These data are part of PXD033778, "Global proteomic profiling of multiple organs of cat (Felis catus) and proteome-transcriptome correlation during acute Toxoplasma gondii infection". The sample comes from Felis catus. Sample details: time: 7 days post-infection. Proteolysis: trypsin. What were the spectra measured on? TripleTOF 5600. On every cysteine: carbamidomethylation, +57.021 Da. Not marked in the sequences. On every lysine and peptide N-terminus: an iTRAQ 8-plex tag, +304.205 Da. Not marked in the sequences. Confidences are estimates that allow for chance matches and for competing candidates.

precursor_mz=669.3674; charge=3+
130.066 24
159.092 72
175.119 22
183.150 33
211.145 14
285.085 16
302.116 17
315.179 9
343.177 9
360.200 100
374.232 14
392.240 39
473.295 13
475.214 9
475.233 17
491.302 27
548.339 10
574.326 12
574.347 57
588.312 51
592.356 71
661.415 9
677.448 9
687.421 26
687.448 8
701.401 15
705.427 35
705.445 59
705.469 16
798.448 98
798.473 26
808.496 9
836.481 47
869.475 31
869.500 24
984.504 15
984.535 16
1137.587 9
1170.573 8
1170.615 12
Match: SVTLMWDAPILDGGAR (99%)
Mods: only the fixed ones; Elemental formula: C82[13C]7H144N23[15N]O26S; Monoisotopic mass: 2005.0610 Da; Bonds covered: 12 of 15; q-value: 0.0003; Precursor neutral mass: 2005.080 Da; Stretches of unproven order: V2-T3, G13-A15
Fragment ions: 360.200 -> y(4), 798.448 -> y(8), 159.092 -> W immonium, 592.356 -> b(3), 705.445 -> b(4), 574.347 -> b(3)-H2O, 588.312 -> y(6), 836.481 -> b(5), 392.240 -> b(1), 183.150 -> int(PI-CO), 869.475 -> y(9), 687.421 -> b(4)-H2O, 175.119 -> y(1), 475.233 -> y(5), 701.401 -> y(7), 984.504 -> y(10), 211.145 -> int(PI), 473.295 -> b(2)-H2O, 677.448 -> a(4), 343.177 -> y(4)-NH3, 1137.587 -> b(7), 1170.573 -> y(11)